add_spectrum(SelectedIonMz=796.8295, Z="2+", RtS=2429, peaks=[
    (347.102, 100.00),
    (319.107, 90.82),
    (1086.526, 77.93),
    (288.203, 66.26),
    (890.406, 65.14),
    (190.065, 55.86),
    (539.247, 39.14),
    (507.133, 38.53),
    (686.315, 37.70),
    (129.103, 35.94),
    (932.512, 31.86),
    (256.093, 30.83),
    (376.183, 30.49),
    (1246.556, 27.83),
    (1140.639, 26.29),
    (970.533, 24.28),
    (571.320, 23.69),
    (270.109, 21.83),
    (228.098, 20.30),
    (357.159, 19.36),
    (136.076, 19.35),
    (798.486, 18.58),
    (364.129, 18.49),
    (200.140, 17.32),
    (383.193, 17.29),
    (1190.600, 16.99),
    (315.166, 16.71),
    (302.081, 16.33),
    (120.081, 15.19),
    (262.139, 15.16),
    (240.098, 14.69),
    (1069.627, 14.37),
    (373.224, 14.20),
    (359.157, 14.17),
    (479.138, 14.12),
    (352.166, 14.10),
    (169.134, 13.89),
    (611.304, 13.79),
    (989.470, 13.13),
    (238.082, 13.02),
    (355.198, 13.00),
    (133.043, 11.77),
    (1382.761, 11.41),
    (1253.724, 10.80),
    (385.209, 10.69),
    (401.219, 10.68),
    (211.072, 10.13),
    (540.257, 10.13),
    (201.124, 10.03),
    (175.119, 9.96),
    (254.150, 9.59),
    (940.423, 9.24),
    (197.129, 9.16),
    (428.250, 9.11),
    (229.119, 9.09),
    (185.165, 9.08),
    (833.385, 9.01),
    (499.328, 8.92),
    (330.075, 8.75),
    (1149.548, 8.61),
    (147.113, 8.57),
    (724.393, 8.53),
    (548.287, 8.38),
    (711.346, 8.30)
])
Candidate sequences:
  (+57.02)-C(+57.02)EC(+57.02)PVGFFYNDK (good)
Calculated mass: 1591.6436 Da | Share of listed intensity explained: 58% | Cleavages seen: 10 of 11 | Measured neutral mass: 1591.644 Da | Order taken from the database: C1-E2
Fragment ions: 120.081 (immonium F), 129.103 (y1-18), 133.043 (immonium C(cam)), 136.076 (immonium Y), 147.113 (y1), 169.134 (int(PV-28)), 190.065 (a1), 197.129 (int(PV)), 254.150 (int(PVG)), 262.139 (y2), 319.107 (a2), 347.102 (b2), 352.166 (int(GFF)), 357.159 (int(C(+57.02)PV)), 359.157 (y3-17), 376.183 (y3), 401.219 (int(PVGF)), 479.138 (a3), 507.133 (b3), 539.247 (y4), 548.287 (int(PVGFF)), 686.315 (y5), 711.346 (int(PVGFFY)), 833.385 (y6), 890.406 (y7), 989.470 (y8), 1086.526 (y9), 1246.556 (y10)

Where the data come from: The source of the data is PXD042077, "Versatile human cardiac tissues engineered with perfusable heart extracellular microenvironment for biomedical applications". The sample is from Sus scrofa domesticus. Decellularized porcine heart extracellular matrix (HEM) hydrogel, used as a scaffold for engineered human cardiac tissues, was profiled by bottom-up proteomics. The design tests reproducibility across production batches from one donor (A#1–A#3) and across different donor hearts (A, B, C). Sample conditions: material: decellularized heart extracellular matrix hydrogel. The proteins had been digested by trypsin. The instrument was Q Exactive HF, and the fragmentation method was HCD.